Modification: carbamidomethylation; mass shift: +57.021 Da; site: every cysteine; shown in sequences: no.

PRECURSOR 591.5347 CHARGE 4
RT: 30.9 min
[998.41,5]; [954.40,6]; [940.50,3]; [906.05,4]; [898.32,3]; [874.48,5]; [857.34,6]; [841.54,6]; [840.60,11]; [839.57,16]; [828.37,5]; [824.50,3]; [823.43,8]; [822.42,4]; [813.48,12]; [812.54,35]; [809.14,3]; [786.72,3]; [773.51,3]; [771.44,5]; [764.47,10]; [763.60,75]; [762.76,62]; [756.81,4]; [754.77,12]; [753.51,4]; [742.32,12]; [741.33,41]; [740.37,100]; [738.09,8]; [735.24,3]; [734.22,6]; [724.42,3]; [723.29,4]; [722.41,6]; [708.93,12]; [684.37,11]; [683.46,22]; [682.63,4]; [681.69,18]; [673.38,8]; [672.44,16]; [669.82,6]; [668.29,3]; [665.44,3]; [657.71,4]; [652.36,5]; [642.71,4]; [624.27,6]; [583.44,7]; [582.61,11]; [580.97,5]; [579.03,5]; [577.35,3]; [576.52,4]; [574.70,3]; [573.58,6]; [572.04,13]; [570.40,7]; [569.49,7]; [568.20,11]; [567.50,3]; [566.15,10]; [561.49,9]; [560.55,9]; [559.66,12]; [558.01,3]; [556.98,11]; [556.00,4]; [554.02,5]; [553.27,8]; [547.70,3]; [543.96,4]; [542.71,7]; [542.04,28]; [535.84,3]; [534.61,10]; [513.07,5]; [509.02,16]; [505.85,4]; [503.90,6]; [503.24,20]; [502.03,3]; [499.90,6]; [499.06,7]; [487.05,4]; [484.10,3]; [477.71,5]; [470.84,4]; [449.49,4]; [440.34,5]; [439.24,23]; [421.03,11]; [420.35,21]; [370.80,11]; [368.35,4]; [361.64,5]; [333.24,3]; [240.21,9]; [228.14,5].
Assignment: HQGVMVGMGQK(+6.02)DSYVGDEAQSK(+6.02)
Match confidence: 0.99
Calculated mass: 2362.1084 Da; Mass error: +0.5 ppm; Backbone bonds with an ion: 11 of 21; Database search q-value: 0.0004
Annotated peaks: 240.21 y2+ +SK(+6.02), 368.35 y3+ +Q, 439.24 y4+ +A, 568.20 y5+ +E, 683.46 y6+ +D, 740.37 y7+ +G, 370.80 y7++, 839.57 y8+ +V, 553.27 b5+, 652.36 b6+ +V, 421.03 b8++ +GM, 681.69 b13++, 812.54 b15++ +YV, 708.93 b20+++, 672.44 b13-H2O++, 509.02 y14+++ or b14+++, 762.76 y14++ or b14++, 440.34 y4+ isotope, 684.37 y6+ isotope, 741.33 y7+ isotope

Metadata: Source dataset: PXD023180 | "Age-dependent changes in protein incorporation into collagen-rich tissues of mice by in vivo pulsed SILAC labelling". Taxon: Mus musculus. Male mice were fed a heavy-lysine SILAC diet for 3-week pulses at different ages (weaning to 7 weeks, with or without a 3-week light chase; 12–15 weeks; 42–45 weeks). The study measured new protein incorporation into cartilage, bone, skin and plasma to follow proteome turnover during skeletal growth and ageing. Experimental condition: treatment: pulsed SILAC heavy lysine diet. The sample was digested using trypsin. MS2 fragmentation method: CID. Fragment tolerance: 0.5 m/z.